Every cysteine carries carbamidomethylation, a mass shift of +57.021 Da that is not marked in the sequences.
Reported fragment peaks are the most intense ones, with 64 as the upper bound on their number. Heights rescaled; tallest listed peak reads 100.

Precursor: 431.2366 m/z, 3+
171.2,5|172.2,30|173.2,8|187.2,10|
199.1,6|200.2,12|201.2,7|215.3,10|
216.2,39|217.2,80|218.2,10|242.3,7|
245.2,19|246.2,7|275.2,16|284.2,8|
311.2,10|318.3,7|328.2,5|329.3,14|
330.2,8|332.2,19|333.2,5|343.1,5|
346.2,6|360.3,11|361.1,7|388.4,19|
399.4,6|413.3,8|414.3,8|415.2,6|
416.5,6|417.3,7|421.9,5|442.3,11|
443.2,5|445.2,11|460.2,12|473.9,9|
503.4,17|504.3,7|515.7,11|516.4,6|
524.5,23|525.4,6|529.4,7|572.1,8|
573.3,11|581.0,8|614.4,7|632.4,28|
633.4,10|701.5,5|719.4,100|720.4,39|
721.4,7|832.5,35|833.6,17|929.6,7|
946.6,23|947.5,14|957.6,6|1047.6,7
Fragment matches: 275.2 -> y2 +KK | 388.4 -> y3 +L | 503.4 -> y4 +D | 632.4 -> y5 +E | 719.4 -> y6 +S | 360.3 -> y6++ | 832.5 -> y7 +I | 946.6 -> y8 +N | 473.9 -> y8++ | 1047.6 -> y9 +T | 524.5 -> y9++ | 581.0 -> y10++ +L | 245.2 -> b2 +ML | 346.2 -> b3 +T | 460.2 -> b4 +N | 614.4 -> y5-H2O | 701.5 -> y6-H2O | 328.2 -> b3-H2O | 442.3 -> b4-H2O | 217.2 -> a2 | 318.3 -> a3 | 573.3 -> b5 or b10++ | 504.3 -> y4 13C | 633.4 -> y5 13C | 720.4 -> y6 13C | 833.6 -> y7 13C | 947.5 -> y8 13C
Peptide: MLTNISEDLKK [0.99]
Modifications: none
Chemical formula: C55H98N14O19S
Monoisotopic mass: 1290.6853 Da
Matched intensity: 61%
Residues the ladder does not order: none

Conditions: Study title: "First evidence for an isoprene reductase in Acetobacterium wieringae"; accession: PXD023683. The protein sample was treated with trypsin for digestion. How were the spectra acquired? On Orbitrap Fusion Lumos, using HCD. Fragment tolerance: 0.5 m/z.